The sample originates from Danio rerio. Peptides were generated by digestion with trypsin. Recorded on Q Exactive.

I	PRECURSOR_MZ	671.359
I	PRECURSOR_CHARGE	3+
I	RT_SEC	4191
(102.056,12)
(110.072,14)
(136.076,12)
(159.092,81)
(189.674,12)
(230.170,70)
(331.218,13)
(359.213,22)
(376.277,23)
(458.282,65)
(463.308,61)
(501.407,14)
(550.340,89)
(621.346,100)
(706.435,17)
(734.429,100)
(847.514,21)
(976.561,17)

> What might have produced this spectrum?
(+229.16)-EVYLLEGENWSSK(+229.16) 99%

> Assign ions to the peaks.
102.056 = imm. E, 136.076 = imm. Y, 159.092 = imm. W, 230.170 = intact tag, 331.218 = a1, 359.213 = b1, 376.277 = y1, 458.282 = b2, 463.308 = y2, 550.340 = y3, 621.346 = b3, 706.435 = a4, 734.429 = b4, 847.514 = b5, 976.561 = b6

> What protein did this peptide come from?
Alpha-2-macroglobulin-like isoform X1 (a2m2f, A0A8M1PZW5), residues 387 to 399; number of other genes with the same peptide: 4.

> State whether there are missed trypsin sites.
No.